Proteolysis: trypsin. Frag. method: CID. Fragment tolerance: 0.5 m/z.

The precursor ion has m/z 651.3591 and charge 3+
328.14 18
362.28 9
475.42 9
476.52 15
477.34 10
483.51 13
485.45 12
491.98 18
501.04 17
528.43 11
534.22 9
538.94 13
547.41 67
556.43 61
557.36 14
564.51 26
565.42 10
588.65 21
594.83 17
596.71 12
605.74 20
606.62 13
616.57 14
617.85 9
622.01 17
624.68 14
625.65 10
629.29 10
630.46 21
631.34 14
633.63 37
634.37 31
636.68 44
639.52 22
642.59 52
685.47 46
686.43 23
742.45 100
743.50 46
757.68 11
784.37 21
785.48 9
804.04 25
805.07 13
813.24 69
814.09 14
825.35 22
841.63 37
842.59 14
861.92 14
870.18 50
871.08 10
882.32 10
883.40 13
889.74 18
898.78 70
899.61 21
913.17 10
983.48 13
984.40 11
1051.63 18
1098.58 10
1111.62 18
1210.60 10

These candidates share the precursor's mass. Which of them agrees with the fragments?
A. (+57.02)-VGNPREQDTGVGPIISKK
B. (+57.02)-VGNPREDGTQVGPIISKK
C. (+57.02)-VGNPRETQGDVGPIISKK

Best fit: B

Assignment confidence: 85%
Identified fragments: 328.14 is b3, 362.28 is y3, 475.42 is y4, 485.45 is y9(2+), 547.41 is b10-H2O(2+), 556.43 is b10(2+), 564.51 is y11(2+), 605.74 is b11(2+), 622.01 is y12(2+), 634.37 is b12(2+), 685.47 is y6, 742.45 is y7, 743.50 is y7+i, 813.24 is y15(2+), 825.35 is b7, 841.63 is y8, 842.59 is y8+i, 870.18 is y16(2+), 882.32 is b8, 898.78 is y17(2+), 983.48 is b9, 1111.62 is b10, 1210.60 is b11